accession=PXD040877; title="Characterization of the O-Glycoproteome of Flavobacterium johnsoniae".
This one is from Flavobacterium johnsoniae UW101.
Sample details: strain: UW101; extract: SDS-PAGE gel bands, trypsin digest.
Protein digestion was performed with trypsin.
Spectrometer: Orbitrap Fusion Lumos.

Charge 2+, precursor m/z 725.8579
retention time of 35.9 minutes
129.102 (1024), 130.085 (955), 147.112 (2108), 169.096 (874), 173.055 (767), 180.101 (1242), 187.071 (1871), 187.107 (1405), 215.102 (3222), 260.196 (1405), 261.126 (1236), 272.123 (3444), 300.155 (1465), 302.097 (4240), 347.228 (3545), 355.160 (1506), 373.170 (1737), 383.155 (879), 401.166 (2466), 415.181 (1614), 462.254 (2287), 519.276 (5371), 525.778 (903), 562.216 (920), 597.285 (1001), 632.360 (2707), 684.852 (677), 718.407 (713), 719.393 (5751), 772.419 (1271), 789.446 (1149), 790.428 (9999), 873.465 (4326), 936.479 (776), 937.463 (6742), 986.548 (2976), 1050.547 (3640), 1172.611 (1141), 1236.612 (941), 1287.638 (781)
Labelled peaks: 147.112 y1 +K, 260.196 y2 +I, 347.228 y3 +S, 462.254 y4 +N[+0.9840], 519.276 y5 +G, 632.360 y6 +L, 719.393 y7 +S, 790.428 y8 +A, 937.463 y9 +M[+15.9949], 1050.547 y10 +L, 525.778 y10^2+, 1236.612 y12 +GE, 215.102 b2 +VD, 272.123 b3 +G, 401.166 b4 +E, 129.102 y1-H2O, 130.085 y1-NH3, 772.419 y8-H2O, 873.465 y9-CH4SO, 986.548 y10-CH4SO, 1172.611 y12-CH4SO, 1287.638 y13-CH4SO, 383.155 b4-H2O, 597.285 b6-CH4SO, 187.107 a2, 373.170 a4, 173.055 DG internal, 187.071 GE internal, 261.126 LM[+15.9949] internal, 300.155 GEL internal, 302.097 DGE internal, 415.181 DGEL internal
Proposed peptide: VDGELM[+15.9949]ASLGN[+0.9840]SIK - almost certain, 99%
Modifications: oxidation on M6 and deamidation on N11; Chemical formula: C60H103N15O24S; Error: -0.6 ppm; Matched intensity: 91%; Backbone bonds with an ion: 12 of 13; From protein: GldL (gldL, A5FIS9); Location: 109-122